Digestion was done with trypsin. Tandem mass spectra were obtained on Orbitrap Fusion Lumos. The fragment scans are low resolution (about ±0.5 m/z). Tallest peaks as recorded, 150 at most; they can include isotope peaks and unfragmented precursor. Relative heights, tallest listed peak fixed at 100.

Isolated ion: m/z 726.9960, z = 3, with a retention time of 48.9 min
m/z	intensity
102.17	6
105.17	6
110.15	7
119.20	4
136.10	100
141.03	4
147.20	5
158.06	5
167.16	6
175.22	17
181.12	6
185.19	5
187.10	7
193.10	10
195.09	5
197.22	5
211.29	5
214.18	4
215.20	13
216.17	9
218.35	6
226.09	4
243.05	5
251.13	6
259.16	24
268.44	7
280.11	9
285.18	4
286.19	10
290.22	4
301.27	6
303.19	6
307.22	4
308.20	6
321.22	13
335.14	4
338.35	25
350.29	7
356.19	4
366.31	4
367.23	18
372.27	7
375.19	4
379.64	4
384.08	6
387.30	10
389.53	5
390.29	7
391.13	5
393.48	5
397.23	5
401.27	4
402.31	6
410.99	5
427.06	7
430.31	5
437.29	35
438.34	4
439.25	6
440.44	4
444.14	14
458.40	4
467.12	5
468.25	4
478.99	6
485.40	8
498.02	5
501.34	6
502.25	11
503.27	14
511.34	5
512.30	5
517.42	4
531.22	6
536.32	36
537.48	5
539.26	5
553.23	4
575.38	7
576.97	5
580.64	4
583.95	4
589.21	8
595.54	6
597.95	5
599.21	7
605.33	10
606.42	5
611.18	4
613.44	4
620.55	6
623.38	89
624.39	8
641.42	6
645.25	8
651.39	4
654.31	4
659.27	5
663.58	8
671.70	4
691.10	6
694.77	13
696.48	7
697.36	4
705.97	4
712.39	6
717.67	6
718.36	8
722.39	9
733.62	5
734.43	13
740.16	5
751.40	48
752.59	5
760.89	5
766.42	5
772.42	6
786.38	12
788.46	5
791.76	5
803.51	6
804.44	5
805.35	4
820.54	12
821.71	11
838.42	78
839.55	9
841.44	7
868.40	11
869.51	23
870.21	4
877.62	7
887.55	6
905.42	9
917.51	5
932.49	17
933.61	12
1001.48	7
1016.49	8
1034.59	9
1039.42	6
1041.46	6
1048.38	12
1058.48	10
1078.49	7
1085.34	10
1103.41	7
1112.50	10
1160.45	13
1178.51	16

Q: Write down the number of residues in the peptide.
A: 18 amino acid residues.

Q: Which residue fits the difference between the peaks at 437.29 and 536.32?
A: Gap 99.03: valine (V), residue mass 99.07.

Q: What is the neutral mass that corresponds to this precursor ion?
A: 2177.966 Da, calculated as (m/z − 1.00728) × 3.

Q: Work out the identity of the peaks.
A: 175.22 [y1], 338.35 [y2], 437.29 [y3], 536.32 [y4], 623.38 [y5], 751.40 [y6], 1001.48 [y8], 1058.48 [y9], 390.29 [b3], 905.42 [b7], 1034.59 [b8], 1178.51 [b10], 605.33 [y5-H2O], 734.43 [y6-NH3], 820.54 [y7-H2O], 786.38 [b6-H2O], 215.20 [a2], 321.22 [y2-NH3 or b5 2+], 838.42 [y7 or y14 2+], 110.15 [Imm-H], 136.10 [Imm-Y], 438.34 [y3 13C], 537.48 [y4 13C], 624.39 [y5 13C], 752.59 [y6 13C]

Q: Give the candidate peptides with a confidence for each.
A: ELM(ox)NHYTESGYSQSVVYR (high, 99%)

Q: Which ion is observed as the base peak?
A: The peak at m/z 136.10 is Imm-Y: the immonium ion of tyrosine.